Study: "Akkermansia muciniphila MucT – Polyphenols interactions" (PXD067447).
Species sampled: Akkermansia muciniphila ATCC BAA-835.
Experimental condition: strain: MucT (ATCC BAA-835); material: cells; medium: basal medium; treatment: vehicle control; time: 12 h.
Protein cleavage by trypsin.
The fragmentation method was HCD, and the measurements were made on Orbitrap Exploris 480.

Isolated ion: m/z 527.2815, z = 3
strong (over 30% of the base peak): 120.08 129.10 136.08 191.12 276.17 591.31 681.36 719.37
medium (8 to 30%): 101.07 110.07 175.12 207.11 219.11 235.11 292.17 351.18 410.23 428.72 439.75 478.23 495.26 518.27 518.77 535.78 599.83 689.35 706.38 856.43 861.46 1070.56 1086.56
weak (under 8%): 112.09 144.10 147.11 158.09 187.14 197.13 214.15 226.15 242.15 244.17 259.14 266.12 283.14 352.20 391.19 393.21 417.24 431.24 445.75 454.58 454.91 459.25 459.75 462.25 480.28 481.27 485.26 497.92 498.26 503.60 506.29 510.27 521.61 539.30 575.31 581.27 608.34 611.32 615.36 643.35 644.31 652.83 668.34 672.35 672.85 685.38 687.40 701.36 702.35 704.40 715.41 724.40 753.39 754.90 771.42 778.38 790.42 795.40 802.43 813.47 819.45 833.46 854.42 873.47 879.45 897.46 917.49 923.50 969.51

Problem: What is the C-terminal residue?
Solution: It is arginine (R).

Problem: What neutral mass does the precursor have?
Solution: It is 1578.823 Da, since (m/z − 1.00728) × 3 gives that value.

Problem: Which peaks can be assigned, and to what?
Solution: 276.17 y2, 191.12 a2, 120.08 imm(F), 136.08 imm(Y), 591.31 y5, 681.36 y11++, 719.37 y6, 599.83 y10++, 478.23 y4, 856.43 y7, 110.07 imm(H), 428.72 y7++, 535.78 y9++, 175.12 y1, 219.11 b2, 1070.56 y9, 495.26 b8++, 861.46 b7, 292.17 internal YK, 101.07 imm(Q), 351.18 y6-H2O++, 503.60 y12+++, 672.85 y11-NH3++, 431.24 b7++, 969.51 y8, 702.35 y6-NH3, 652.83 b11++, 754.90 y12++, 672.35 y11-H2O++, 352.20 internal TIH, 510.27 b4, 112.09 imm(R-NH3), 454.91 y11+++ 13C, 724.40 b6, 454.58 y11+++, 393.21 internal YKT, 611.32 b5, 701.36 y6-H2O, 485.26 y8++, 833.46 a7, 242.15 internal QI, 266.12 internal HQ, 259.14 y2-NH3, 521.61 precursor-NH3+++, 391.19 y3, 158.09 y1-NH3, 214.15 internal QI-CO

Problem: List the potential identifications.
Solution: AFYKTIHQISDTR
Match probability: 0.99
Competing matches: none close